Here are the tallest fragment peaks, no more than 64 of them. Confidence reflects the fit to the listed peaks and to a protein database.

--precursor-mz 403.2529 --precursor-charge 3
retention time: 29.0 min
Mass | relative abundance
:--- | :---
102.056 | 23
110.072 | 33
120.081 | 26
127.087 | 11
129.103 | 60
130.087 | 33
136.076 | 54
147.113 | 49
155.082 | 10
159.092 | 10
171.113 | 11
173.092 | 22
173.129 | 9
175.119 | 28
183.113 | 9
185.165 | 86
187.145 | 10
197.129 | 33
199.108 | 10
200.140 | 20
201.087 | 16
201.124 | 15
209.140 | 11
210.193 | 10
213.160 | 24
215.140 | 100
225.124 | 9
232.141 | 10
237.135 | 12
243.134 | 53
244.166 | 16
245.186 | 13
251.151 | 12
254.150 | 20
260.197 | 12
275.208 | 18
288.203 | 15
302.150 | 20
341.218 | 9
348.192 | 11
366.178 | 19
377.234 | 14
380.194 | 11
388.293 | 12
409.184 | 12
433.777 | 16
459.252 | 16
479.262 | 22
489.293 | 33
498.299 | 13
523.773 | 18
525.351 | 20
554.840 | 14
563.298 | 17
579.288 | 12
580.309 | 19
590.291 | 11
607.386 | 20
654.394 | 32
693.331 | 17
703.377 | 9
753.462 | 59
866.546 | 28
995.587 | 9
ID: VLEIVEHLKK
Conf.: almost certain, 99%
Modifications: none | Formula: C56H98N14O15 | Calculated mass: 1206.7336 Da | Precursor mass error: +2.7 ppm | Share of listed intensity explained: 45% | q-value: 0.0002 | Residues the ladder does not order: none
Assignments:
102.06: immonium E
110.07: immonium H
129.10: y1-H2O
130.09: y1-NH3
147.11: y1
185.17: a2
213.16: b2
275.21: y2
366.18: internal-VEH
377.23: y6 2+
380.19: internal-EHL
388.29: y3
433.78: y7 2+
479.26: internal-IVEH
489.29: y8-H2O 2+
498.30: y8 2+
525.35: y4
554.84: y9 2+
654.39: y5
753.46: y6
866.55: y7
995.59: y8

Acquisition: The sample was taken from Actinia fragacea. Sample details: extract: SDT buffer protein extract, trypsin digest. Protein digestion was performed with trypsin. Instrument: Q Exactive HF; fragmentation: HCD.